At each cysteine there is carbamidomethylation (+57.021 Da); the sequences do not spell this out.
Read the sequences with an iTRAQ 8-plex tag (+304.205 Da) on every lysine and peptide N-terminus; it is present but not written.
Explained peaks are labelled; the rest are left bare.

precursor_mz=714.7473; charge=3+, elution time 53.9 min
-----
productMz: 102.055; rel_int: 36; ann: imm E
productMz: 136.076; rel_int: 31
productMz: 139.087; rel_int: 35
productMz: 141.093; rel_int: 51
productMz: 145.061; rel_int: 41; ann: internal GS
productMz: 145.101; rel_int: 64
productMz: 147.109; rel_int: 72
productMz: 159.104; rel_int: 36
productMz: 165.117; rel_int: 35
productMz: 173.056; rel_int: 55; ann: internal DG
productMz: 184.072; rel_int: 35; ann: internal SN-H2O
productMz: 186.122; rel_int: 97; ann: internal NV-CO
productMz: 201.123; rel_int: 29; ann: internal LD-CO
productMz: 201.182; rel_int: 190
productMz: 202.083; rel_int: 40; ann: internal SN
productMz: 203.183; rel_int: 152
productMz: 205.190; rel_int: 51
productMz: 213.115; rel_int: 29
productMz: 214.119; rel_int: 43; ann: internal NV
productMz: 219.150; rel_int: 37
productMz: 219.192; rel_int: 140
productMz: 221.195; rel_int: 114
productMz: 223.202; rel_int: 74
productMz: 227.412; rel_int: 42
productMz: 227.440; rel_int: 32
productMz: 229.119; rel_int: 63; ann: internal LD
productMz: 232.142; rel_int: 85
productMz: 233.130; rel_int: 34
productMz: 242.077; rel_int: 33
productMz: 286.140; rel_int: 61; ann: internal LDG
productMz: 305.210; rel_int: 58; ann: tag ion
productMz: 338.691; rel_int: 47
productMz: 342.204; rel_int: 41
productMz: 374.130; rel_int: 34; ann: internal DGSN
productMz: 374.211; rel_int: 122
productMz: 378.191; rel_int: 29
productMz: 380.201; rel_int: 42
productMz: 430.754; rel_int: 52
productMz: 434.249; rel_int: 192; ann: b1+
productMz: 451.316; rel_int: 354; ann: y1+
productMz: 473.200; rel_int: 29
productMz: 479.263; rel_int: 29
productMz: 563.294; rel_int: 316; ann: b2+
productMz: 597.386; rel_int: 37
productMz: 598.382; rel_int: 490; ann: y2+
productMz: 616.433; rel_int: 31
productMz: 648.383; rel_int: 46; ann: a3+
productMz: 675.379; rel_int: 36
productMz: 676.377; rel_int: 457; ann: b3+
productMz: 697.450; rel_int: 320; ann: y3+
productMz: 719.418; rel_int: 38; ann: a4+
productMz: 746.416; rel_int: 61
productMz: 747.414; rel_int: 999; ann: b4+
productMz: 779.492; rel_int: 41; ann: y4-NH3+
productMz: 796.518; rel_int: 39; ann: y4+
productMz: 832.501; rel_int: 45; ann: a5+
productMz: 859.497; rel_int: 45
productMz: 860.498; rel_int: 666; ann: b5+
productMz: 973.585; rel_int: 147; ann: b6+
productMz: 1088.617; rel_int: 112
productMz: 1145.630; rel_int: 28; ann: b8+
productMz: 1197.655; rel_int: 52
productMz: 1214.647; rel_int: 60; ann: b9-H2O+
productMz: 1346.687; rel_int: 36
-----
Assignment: EELALLDGSNVVFK (confidence 99%)
Molecular formula: C83[13C]14H160N22[15N]2O29
Calculated monoisotopic mass: 2141.2193 Da
Neutral mass: 2141.220 Da
Order taken from the database: D7-G8, S9-N10

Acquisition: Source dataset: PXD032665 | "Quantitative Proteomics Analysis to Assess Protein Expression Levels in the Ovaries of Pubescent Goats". The sample material stems from Capra hircus. Proteins were cut into peptides with trypsin. Instrument of acquisition: Q Exactive HF.